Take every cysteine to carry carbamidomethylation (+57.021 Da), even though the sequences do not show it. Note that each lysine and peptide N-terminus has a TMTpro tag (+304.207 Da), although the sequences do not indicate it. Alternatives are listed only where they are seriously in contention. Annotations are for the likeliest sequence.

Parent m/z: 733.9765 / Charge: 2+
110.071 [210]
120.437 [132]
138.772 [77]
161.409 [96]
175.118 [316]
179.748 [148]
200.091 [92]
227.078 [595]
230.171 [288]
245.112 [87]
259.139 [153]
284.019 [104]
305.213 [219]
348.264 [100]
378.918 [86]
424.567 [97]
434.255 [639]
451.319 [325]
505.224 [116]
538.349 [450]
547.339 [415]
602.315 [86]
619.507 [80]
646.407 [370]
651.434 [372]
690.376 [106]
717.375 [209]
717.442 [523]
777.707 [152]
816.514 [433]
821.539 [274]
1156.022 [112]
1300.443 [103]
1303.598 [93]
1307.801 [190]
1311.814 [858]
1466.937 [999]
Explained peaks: [(451.319, "y1"), (538.349, "y2"), (651.434, "y3"), (821.539, "y5"), (434.255, "b1"), (547.339, "b2"), (646.407, "b3"), (717.442, "b4"), (816.514, "b5"), (1466.937, "precursor"), (305.213, "whole tag")]
Candidate: ELVAVISK [very strong, 99%]
Precursor error: +1.3 ppm; Intensity explained: 52%; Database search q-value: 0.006

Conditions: Digestion enzyme: trypsin. Spectrometer: Orbitrap Exploris 480. The software merged each recognised isotope cluster into one peak at charge 1.